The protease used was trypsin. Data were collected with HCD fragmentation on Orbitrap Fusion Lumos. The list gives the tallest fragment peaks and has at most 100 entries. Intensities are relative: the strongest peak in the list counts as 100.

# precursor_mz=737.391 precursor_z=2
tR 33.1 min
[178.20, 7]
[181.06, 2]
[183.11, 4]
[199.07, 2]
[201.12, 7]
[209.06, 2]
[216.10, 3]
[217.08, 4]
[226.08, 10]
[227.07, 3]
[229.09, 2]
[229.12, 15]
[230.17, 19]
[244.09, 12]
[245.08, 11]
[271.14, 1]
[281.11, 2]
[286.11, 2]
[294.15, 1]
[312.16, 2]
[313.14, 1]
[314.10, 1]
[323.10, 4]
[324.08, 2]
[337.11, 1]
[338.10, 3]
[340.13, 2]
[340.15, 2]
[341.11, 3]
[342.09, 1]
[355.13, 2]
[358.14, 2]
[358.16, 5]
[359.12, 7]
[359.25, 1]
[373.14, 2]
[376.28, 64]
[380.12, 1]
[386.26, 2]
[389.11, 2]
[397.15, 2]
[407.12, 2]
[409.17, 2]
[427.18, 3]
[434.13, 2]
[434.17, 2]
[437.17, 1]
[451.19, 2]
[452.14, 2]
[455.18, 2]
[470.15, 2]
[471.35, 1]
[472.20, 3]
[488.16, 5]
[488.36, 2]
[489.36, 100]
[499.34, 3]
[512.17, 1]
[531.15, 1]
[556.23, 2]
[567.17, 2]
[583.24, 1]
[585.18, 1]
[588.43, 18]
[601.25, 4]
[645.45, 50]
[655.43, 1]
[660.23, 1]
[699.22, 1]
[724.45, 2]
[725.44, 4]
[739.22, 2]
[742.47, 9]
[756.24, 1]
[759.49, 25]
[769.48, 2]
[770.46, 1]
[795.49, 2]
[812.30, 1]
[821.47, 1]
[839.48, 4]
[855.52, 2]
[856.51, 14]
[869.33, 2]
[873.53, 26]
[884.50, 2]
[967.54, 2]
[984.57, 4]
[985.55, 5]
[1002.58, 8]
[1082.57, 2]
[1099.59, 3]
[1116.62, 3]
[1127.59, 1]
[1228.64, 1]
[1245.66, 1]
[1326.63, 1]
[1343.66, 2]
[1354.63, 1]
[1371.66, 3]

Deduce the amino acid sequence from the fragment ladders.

Charge 2+ and m/z 737.391 put the neutral mass of the precursor at 1472.767 Da.

The y series goes from the C-terminus, and its starting value is water plus a proton (19.018):
y1 376.28: +357.26 = K(+229.16)
y2 489.36: +113.08 = L/I
y3 588.43: +99.07 = V
y4 645.45: +57.02 = G
y5 759.49: +114.04 = N
y6 873.53: +114.04 = N
y7 1002.58: +129.05 = E
y8 1116.62: +114.04 = N
y9 1245.66: +129.04 = E
Difference between MH+ and the last y ion: 228.11 = a gap that may be D + L/I, or E + V (this step gives no order)

b-ion ladder, read starting at the N-terminus, from a single proton (1.007):
b2 229.12: +228.11 = a gap that may be D + L/I, or E + V, or M + P (this step gives no order)
b3 358.16: +129.04 = E
b4 472.20: +114.04 = N
b5 601.25: +129.05 = E

Result: (228.11 Da)ENENNGVLK[TMT6plex], incomplete where a mass is shown. Mass does not tell L from I, so L stands for either.

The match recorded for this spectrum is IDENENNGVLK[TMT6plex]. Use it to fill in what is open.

- ID: calculated 228.111, observed 228.11
Its calculated mass is 1472.767 Da, and the precursor gives 1472.767.

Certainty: near certain, 99%
Fragment assignments:
201.12  a2
216.10  int. EN-CO
217.08  int. DE-CO
226.08  int. EN-H2O
227.07  int. DE-H2O
229.09  int. NN
229.12  b2
230.17  intact tag
244.09  int. EN
245.08  int. DE
271.14  int. NGV
286.11  int. NNG
340.13  int. NEN-H2O
340.15  b3-H2O
341.11  int. DEN-H2O
355.13  int. ENE-H2O
358.14  int. NEN
358.16  b3
359.12  int. DEN
359.25  y1-NH3
373.14  int. ENE
376.28  y1
455.18  b4-NH3
471.35  y2-H2O
472.20  b4
488.16  int. DENE
489.36  y2
583.24  b5-H2O
588.43  y3
601.25  b5
645.45  y4
742.47  y5-NH3
759.49  y5
812.30  b7-NH3
856.51  y6-NH3
869.33  b8-NH3
873.53  y6
984.57  y7-H2O
985.55  y7-NH3
1002.58  y7
1099.59  y8-NH3
1116.62  y8
1228.64  y9-NH3
1245.66  y9
1343.66  y10-NH3